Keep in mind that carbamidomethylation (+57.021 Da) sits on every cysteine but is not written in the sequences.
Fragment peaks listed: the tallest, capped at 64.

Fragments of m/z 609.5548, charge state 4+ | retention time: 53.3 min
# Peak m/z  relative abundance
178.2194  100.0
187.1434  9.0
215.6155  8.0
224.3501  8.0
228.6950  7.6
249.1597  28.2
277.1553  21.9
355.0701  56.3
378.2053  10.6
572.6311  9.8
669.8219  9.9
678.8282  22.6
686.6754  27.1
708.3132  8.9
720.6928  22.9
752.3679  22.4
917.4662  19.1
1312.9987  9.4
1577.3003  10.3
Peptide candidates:
* YLTPK(gg)SQFGSASHSEAVQEVR (fairly confident)
Cleavages seen: 5 of 20
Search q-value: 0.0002
Protein: E3 ubiquitin-protein ligase RNF168 (RNF168, Q8IYW5)
Residues: 228-248
Taxon: Homo sapiens
Neutral mass: 2434.190 Da
Fragment matches:
  249.1597 a_2+
  277.1553 b_2+
  378.2053 b_3+
  669.8219 y_13-H2O++
  678.8282 y_13++
  686.6754 y_18+++
  752.3679 y_14++
  917.4662 y_8+

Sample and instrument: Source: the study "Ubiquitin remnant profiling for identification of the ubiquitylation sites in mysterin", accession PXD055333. Organism of origin: Homo sapiens. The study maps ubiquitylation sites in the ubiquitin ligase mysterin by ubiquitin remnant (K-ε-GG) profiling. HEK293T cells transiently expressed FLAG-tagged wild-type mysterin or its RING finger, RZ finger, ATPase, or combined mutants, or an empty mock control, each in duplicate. Conditions of this sample: strain: HEK293T; material: cells; genotype: mysterin RING finger and ATPase mutant (H4014N/K2426A/K2775A) overexpression; extract: K-ε-GG ubiquitin remnant peptide enrichment. Peptides were produced with trypsin as the protease. Run on Orbitrap Fusion Lumos, fragmented with HCD.